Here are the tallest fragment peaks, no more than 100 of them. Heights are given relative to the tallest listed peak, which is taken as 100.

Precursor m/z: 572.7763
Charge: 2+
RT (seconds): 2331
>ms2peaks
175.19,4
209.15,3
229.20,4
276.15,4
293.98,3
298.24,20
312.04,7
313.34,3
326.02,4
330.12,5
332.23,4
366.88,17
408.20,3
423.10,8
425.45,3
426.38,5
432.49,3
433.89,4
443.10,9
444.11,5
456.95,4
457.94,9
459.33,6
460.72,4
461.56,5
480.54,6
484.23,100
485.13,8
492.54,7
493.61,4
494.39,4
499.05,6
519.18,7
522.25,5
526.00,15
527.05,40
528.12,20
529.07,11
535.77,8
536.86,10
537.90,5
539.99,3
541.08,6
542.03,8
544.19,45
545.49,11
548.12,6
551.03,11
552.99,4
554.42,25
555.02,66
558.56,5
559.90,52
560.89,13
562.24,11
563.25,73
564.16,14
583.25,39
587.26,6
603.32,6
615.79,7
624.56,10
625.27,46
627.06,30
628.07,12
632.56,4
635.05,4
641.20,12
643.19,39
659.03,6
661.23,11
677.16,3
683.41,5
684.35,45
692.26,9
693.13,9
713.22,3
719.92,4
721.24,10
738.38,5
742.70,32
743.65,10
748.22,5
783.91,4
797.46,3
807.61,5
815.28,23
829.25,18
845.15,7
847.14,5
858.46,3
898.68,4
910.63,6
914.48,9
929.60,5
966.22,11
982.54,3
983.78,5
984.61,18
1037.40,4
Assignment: ETVMTVWHAA (99%)
Mods: none | Molecular formula: C51H77N13O15S | Monoisotopic mass: 1143.5383 Da | Backbone bonds with an ion: 7 of 9 | Neutral mass: 1143.538 Da | Order taken from the database: E1-T2
Assignments: y4 (484.23), y6 (684.35), b5-H2O (544.19), y5 (583.25), y7 (815.28), y3 (298.24), b7-H2O (829.25), b8 (984.61), b5 (562.24), b6 (661.23), y8 (914.48), b4-H2O (443.10), y8++ (457.94), y4 13C (485.13), b3 (330.12), b9-H2O (1037.40), y7-H2O (797.46)

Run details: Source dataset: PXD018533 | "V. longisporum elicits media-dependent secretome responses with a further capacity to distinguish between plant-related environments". Origin (species): Verticillium longisporum. The sample: strain: Vl43; material: culture supernatant (exoproteome); medium: simulated xylem medium; time: 4 days in test medium after 4 days pre-culture. The enzyme used for digestion was trypsin. Tandem mass spectra were obtained on LTQ Orbitrap Velos by means of CID fragmentation. MS2 resolution: low (0.5 m/z tolerance).